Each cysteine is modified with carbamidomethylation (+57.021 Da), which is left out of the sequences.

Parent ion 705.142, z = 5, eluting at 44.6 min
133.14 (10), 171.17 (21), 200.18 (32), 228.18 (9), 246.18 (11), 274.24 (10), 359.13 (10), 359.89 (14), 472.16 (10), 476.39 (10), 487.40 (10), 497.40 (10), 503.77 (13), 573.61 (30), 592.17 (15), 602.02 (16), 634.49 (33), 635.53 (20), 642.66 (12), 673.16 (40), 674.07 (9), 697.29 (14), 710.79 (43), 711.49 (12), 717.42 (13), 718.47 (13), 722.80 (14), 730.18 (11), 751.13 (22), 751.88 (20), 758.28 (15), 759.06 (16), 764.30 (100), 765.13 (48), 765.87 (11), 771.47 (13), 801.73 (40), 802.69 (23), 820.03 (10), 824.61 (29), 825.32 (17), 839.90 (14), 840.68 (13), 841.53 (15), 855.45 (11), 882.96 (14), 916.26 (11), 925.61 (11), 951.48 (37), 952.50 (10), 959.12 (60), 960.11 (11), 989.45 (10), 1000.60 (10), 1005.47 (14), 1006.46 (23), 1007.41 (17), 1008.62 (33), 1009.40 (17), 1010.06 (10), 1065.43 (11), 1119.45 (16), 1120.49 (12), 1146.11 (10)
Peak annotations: {"y19+++": 764.30, "b16-H2O++": 959.12, "y18+++": 710.79, "y20+++": 801.73, "y17+++": 673.16, "y16++": 951.48, "a2+": 200.18, "b8+": 1006.46, "y7-NH3+": 825.32, "b8+ 13C": 1007.41, "b9+": 1119.45, "b6-NH3+ or b11++": 697.29, "y8+": 1005.47, "y6+": 771.47, "b9+ 13C": 1120.49, "y18++": 1065.43, "y2+": 246.18, "y3+": 359.13, "b8-NH3+": 989.45, "b2+": 228.18}
Rank 1: NLNEKDYELLCLDGTRKPVEEYAN(+0.98)CHLAR
Confidence in the match: 0.35

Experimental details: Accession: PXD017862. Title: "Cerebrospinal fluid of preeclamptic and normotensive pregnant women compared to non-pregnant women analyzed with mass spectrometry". Sample organism: Homo sapiens. Experimental condition: material: cerebrospinal fluid; clinical group: non-pregnant. Proteolysis was carried out with trypsin. Note that the data were acquired on Orbitrap Fusion Lumos with HCD fragmentation. Fragments were measured at unit resolution, so match them within 0.5 m/z.